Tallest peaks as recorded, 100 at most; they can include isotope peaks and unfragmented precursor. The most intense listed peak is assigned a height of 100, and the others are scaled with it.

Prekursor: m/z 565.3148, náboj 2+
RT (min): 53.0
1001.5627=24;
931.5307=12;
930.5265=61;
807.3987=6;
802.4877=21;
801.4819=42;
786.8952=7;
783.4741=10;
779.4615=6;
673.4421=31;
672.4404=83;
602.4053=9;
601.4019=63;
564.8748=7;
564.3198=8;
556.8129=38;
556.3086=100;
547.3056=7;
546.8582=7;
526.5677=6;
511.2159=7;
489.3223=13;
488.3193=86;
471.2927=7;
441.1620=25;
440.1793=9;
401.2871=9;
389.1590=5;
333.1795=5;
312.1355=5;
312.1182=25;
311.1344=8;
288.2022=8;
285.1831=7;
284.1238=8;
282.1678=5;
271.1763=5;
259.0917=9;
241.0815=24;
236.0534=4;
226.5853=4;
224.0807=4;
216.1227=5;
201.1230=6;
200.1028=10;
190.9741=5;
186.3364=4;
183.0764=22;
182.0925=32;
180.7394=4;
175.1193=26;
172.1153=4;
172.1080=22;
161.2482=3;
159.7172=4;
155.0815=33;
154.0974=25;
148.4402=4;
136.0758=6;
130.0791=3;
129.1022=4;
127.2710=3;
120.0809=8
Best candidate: QAEEAISLLR 99%
PTMs: none
Share of listed intensity explained: 79%
Bonds covered: 9 of 9
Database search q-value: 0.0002
Species: Candidatus Thiodictyon
Observed mass: 1128.615 Da
Order not shown by the fragments: none
Ions assigned: a2 (172.1080); y1 (175.1193); b2-H2O (182.0925); b2-NH3 (183.0764); b2 (200.1028); IS internal (201.1230); EE-H2O internal (241.0815); EE internal (259.0917); y2-NH3 (271.1763); y2 (288.2022); b3-H2O (311.1344); b3-NH3 (312.1182); y3 (401.2871); b4-H2O (440.1793); b4-NH3 (441.1620); y4-NH3 (471.2927); y4 (488.3193); y4 13C (489.3223); b5-H2O (511.2159); p-H2O^2+ (556.3086); p-H2O^2+ 13C (556.8129); y5 (601.4019); y5 13C (602.4053); y6 (672.4404); y6 13C (673.4421); y7-H2O (783.4741); y7 (801.4819); y7 13C (802.4877); y8 (930.5265); y8 13C (931.5307); y9 (1001.5627)

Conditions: The analysed material came from Candidatus Thiodictyon syntrophicum str. Cad16. Sample details: strain: Cad16T; genome: GCA_002813775.1; material: cells from in situ dialysis bag culture; medium: autotrophic Pfennig's medium II; setting: Lake Cadagno chemocline, in situ. Protease for the digest: trypsin. Data were collected with HCD fragmentation on Q Exactive.